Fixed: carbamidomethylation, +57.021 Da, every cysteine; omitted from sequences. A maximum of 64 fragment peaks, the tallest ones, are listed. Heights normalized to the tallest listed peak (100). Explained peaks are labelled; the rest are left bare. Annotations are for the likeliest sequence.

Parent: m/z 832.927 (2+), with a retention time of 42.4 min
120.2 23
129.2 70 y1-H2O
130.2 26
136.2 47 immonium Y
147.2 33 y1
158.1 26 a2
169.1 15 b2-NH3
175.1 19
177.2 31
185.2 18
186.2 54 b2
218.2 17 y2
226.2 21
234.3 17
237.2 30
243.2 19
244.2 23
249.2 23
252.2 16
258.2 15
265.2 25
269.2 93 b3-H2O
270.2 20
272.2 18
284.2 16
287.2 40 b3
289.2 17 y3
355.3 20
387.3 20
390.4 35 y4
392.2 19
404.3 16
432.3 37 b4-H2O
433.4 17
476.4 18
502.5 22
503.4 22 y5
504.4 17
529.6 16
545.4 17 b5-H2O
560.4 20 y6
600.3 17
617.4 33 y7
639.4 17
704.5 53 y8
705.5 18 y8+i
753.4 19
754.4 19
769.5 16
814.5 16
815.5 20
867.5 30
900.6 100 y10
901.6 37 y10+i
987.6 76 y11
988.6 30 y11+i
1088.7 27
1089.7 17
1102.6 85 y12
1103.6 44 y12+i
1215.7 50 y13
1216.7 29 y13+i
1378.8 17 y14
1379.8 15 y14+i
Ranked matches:
1) NATYLDSPVSGGITAAK: 0.99
Modifications: none
Intensity explained: 61%
Backbone bonds with an ion: 14 of 16
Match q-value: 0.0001
Organism: Exaiptasia diaphana
Neutral mass: 1663.839 Da

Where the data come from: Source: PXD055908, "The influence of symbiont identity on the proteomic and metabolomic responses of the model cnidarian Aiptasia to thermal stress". Sample organism: Exaiptasia diaphana. Conditions of this sample: material: host tissue fraction (symbionts removed). The digestion used trypsin. MS/MS on Orbitrap Fusion Lumos, fragmentation by HCD. MS2 resolution: low (0.5 m/z tolerance).